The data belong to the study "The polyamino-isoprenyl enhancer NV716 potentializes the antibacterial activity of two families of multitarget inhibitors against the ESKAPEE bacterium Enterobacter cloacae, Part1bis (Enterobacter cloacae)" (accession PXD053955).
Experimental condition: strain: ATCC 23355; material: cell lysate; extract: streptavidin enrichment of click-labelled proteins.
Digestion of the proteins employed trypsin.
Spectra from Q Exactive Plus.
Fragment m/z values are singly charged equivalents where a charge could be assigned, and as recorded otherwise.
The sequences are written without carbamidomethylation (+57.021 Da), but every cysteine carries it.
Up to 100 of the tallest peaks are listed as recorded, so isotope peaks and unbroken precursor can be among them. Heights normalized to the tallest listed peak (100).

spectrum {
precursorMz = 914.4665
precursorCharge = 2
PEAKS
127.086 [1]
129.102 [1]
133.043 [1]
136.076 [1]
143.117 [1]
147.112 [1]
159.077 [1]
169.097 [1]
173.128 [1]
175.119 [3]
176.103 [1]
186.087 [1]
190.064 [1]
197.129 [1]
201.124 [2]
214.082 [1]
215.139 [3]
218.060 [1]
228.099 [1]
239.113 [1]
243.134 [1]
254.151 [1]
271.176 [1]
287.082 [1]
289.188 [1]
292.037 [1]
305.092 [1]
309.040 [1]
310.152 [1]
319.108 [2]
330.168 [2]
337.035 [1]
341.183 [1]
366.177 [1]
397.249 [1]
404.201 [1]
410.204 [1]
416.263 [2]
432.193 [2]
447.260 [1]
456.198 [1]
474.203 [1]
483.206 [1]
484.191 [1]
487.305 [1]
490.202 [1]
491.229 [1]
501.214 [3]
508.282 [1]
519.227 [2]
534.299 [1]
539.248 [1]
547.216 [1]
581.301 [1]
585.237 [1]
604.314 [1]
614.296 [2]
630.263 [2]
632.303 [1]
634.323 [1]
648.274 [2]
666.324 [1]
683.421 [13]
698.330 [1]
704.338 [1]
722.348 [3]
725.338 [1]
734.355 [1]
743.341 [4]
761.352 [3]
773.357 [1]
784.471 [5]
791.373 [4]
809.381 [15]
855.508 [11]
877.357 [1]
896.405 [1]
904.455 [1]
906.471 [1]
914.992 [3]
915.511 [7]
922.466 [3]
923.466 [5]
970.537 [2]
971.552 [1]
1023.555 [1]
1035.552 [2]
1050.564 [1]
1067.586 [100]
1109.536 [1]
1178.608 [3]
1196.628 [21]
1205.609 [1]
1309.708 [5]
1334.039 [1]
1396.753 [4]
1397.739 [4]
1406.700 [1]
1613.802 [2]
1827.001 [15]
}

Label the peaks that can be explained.
175.119 y1 +R
416.263 y4 +GAL
487.305 y5 +A
683.421 y7 +PV
784.471 y8 +T
855.508 y9 +A
970.537 y10 +D
1067.586 y11 +P
534.299 y11++
1196.628 y12 +E
1309.708 y13 +L
1396.753 y14 +S
1613.802 y16 +GC
215.139 b2 +LT
432.193 b4 +GC
519.227 b5 +S
632.303 b6 +L
761.352 b7 +E
271.176 y2-NH3
1050.564 y11-NH3
1178.608 y12-H2O
197.129 b2-H2O
254.151 b3-H2O
501.214 b5-H2O
614.296 b6-H2O
743.341 b7-H2O
404.201 a4
491.229 a5
604.314 a6
159.077 internal TG
173.128 internal SL-CO
190.064 internal GC-CO
201.124 internal SL
218.060 internal GC
243.134 internal LE
287.082 internal GCS-H2O
305.092 internal GCS
319.108 internal TGC
330.168 internal SLE
490.202 internal CSLE
581.301 internal PDATPV
133.043 imm. C(cam)
971.552 y10 isotope
1397.739 y14 isotope

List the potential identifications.
LTGCSLEPDATPVAGALR
Estimated confidence: almost certain

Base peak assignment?
It is y11 at m/z 1067.586: the last 11 residues (PDATPVAGALR), charge 1+.

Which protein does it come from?
RecBCD enzyme subunit RecD (recD, A0A7H8UDK7), residues 331 to 348.

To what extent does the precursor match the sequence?
The calculated m/z equals 914.4671; accordingly, the error equals -0.7 ppm.